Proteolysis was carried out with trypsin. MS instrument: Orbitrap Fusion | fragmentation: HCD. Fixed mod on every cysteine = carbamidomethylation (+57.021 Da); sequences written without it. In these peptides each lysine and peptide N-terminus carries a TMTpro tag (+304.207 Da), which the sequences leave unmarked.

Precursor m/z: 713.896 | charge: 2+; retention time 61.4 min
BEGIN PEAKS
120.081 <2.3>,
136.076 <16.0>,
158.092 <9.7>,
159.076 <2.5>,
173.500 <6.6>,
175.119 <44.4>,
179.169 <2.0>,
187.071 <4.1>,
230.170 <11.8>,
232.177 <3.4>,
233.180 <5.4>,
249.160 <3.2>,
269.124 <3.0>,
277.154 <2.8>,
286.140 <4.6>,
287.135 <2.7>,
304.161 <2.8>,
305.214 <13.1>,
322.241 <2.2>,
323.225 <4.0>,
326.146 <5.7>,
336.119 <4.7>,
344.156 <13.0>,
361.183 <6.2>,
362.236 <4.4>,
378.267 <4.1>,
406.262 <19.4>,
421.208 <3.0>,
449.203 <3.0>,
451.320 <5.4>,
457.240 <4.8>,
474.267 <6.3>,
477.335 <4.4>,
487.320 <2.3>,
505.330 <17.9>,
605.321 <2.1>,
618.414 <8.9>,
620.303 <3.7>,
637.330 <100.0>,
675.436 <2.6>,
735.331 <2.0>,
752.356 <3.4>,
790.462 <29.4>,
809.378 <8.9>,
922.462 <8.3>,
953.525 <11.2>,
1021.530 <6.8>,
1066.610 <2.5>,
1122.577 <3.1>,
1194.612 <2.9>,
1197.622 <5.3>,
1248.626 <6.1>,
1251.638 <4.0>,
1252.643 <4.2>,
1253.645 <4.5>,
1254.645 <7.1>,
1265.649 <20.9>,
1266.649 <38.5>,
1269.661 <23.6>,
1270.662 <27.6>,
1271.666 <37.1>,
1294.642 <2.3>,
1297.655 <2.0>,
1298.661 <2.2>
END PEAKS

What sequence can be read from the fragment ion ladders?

The precursor, m/z 713.896 with charge state 2+, has neutral mass 1425.777 Da.

y-ion series, C-terminus onward, starting at 19.018 (water plus a proton):
y1 175.119: +156.101 = R
y2 304.161: +129.042 = E
y3 361.183: +57.022 = G
y4 474.267: +113.084 = L/I
y5 637.330: +163.063 = Y
y6 752.356: +115.026 = D
y7 809.378: +57.022 = G
y8 922.462: +113.084 = L/I
y9 1021.530: +99.068 = V
Subtracting the last y ion from MH+: 405.25 = T with the terminal +304.21

Starting from a proton (1.007), the b series reads from the N-terminus:
b1 406.262: +405.255 = T with the terminal +304.21
b2 505.330: +99.068 = V
b3 618.414: +113.084 = L/I
b4 675.436: +57.022 = G
b5 790.462: +115.026 = D
b6 953.525: +163.063 = Y
b7 1066.610: +113.085 = L/I
Whole peptide (MH+, less water) minus the last b ion: 342.16 = perhaps R + W (order unknown)

Match = TVIGDYLGER, mass (calc.) = 1425.779 Da. The mass differences alone cannot distinguish L from I.

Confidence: almost certain, 99%
Marked peaks:
- y1, 175.119
- y2, 304.161
- y3, 361.183
- y4, 474.267
- y5, 637.330
- y6, 752.356
- y7, 809.378
- y8, 922.462
- y9, 1021.530
- b1, 406.262
- b2, 505.330
- b3, 618.414
- b4, 675.436
- b5, 790.462
- b6, 953.525
- b7, 1066.610
- y1-NH3, 158.092
- y2-NH3, 287.135
- y3-NH3, 344.156
- y4-NH3, 457.240
- y5-NH3, 620.303
- y6-NH3, 735.331
- b2-H2O, 487.320
- a1, 378.267
- a2, 477.335
- internal GE-CO, 159.076
- internal GE, 187.071
- internal YL-CO, 249.160
- internal YL, 277.154
- internal IGD, 286.140
- internal GDY, 336.119
- internal IGDY, 449.203
- imm(Y), 136.076
- whole tag, 305.214